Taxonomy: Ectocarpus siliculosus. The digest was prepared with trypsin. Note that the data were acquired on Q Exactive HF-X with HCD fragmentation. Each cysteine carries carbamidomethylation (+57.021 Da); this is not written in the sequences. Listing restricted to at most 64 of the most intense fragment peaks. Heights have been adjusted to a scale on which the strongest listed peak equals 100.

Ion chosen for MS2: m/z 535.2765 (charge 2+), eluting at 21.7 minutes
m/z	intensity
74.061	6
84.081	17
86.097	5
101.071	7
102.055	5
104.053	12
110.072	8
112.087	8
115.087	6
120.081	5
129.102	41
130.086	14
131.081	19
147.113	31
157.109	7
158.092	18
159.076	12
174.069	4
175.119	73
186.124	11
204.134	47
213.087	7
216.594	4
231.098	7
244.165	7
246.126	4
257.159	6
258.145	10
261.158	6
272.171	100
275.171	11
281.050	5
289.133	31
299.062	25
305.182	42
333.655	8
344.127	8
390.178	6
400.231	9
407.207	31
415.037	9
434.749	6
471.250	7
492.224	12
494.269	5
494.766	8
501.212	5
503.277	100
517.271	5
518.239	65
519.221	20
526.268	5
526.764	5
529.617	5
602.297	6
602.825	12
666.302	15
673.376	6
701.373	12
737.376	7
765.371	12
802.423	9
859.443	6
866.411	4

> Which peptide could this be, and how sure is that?
RM(+15.99)FNTVTGK, 99%

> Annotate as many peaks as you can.
74.061 imm T
84.081 imm K-NH3
104.053 imm M
112.087 imm R-NH3
120.081 imm F
129.102 y1-H2O
130.086 y1-NH3
147.113 y1
186.124 y2-H2O
204.134 y2
305.182 y3
333.655 b5 2+
503.277 p-CH4SO 2+
526.268 p-H2O 2+
526.764 p-NH3 2+
666.302 b5
701.373 b6-CH4SO
737.376 a6
765.371 b6
802.423 b7-CH4SO
859.443 b8-CH4SO
866.411 b7